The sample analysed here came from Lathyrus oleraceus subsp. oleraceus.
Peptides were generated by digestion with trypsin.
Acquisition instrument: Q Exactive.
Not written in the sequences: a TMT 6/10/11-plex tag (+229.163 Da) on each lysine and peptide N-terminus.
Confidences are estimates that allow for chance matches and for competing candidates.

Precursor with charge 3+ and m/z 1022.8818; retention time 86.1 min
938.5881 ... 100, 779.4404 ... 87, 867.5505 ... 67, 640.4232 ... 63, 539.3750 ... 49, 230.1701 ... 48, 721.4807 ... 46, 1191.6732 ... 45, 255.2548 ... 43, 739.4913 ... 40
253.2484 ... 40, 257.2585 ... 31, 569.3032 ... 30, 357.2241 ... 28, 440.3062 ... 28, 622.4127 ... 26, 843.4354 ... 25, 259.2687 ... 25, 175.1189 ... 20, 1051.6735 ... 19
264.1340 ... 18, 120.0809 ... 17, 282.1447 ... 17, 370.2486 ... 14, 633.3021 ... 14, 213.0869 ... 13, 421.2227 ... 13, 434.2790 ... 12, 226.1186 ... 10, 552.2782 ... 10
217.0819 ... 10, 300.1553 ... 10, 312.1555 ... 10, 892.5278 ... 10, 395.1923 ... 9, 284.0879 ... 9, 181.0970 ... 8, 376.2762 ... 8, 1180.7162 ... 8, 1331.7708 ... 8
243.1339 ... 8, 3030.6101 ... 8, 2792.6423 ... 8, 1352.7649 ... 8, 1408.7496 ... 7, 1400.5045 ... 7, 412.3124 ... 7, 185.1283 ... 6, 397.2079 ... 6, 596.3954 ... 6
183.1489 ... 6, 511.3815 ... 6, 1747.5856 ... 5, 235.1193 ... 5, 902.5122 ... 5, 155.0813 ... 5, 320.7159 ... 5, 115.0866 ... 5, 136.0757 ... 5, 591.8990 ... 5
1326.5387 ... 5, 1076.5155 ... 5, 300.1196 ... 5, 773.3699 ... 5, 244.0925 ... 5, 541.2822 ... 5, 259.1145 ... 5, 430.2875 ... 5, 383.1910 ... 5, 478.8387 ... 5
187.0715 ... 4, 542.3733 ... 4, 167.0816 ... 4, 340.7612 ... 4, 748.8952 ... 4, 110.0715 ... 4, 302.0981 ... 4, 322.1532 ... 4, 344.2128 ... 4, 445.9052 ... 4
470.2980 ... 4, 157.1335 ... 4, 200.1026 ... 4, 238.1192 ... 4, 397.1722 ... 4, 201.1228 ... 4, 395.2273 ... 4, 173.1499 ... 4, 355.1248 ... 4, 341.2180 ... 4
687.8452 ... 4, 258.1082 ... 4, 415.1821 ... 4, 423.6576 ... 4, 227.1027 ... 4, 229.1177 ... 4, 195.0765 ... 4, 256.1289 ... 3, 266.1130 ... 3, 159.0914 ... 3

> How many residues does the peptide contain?
Residue count: 27.

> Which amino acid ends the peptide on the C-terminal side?
The residue is arginine (R).

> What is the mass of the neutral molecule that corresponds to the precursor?
Take the m/z, subtract 1.00728, multiply what remains by 3, and you get 3065.624 Da.

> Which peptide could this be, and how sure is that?
PLVTVQALEGDAATDTPTTLPIPDVM(+15.99)R
Assignment confidence: 0.99

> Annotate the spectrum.
938.59 = b7, 779.44 = y7-64, 867.55 = b6, 640.42 = b4, 539.38 = b3, 230.17 = whole tag, 721.48 = b5-18, 1191.67 = y11-64, 739.49 = b5, 569.30 = y5-64, 357.22 = y3-64, 440.31 = b2, 622.41 = b4-18, 843.44 = y7, 175.12 = y1, 1051.67 = b8, 282.14 = int. LEG-18, 633.30 = y5, 421.22 = y3, 300.16 = int. LEG, 312.16 = int. PDV, 892.53 = y8-64, 284.09 = int. EGD-18, 1180.72 = b9, 1352.76 = b11, 412.31 = a2, 511.38 = a3, 244.09 = int. GDA, 302.10 = int. EGD, 322.15 = y2, 258.11 = int. DAA, 415.18 = int. LEGD

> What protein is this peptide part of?
60S ribosomal protein L4 (KIW84_024256, A0A9D4YIW7, Pisum sativum), residues 8 to 34.

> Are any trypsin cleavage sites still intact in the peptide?
Missed cleavages: none.

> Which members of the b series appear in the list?
b2, b3, b4, b5, b6, b7, b8, b9 and b11.

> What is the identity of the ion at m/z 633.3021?
m/z 633.3021 = y5; the last 5 residues (PDVMR), charge 1+.